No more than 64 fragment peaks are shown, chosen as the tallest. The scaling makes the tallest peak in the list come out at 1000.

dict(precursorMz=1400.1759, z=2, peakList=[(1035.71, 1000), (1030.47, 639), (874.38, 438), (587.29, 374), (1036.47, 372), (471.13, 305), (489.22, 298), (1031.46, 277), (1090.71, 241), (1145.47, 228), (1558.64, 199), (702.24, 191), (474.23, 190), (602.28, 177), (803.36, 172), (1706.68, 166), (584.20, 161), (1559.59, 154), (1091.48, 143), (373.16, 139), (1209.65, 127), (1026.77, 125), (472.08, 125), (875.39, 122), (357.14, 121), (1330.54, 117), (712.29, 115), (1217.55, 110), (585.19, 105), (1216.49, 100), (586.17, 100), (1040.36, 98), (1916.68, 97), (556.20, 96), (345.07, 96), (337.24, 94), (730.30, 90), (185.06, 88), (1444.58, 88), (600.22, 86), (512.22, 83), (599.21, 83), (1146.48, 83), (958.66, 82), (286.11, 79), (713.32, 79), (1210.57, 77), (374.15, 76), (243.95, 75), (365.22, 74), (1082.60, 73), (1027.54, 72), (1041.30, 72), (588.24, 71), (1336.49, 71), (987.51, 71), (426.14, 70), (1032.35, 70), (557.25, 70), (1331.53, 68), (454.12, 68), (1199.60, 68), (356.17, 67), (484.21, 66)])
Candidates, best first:
* SGTQDIQPGPLFNNNADGVATDITSTR(+10.01), confident
Molecular formula: C110[13C]6H185N31[15N]4O45
Calculated mass: 2798.3346 Da
Precursor error: +0.9 ppm
Bonds covered: 18 of 26
From protein: Zinc finger CCCH-type antiviral protein 1 (ZC3HAV1, Q7Z2W4)
Residues: 417-443
Residues whose order the peaks leave open: S1-Q4, P8-G9, P10-F12, G18-V19, T21-D22
Ion assignments:
y1 +R(+10.01) 185.06
y2 +T 286.11
y3 +S 373.16
y4 +T 474.23
y5 +I 587.29
y7 +TD 803.36
y8 +A 874.38
y10 +GV 1030.47
y11 +D 1145.47
y12 +A 1216.49
y13 +N 1330.54
y14 +N 1444.58
y15 +N 1558.64
y18^2+ +PLF 958.66
y20^2+ +PG 1035.71
b4 374.15
b5 +D 489.22
b6 +I 602.28
b7 +Q 730.30
y12-17 1199.60
y21-18^2+ 1090.71
b4-17 357.14
b5-18 471.13
b6-18 584.20
b7-18 712.29
y6 or a7 702.24
y5 13C 588.24
y8 13C 875.39
y10 13C 1031.46
y11 13C 1146.48
y13 13C 1331.53
y15 13C 1559.59

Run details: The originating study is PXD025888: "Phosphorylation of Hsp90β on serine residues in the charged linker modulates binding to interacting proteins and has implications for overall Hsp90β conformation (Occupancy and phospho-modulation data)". Organism of origin: Homo sapiens. Acquired on Orbitrap Fusion. MS2 resolution: low (0.5 m/z tolerance).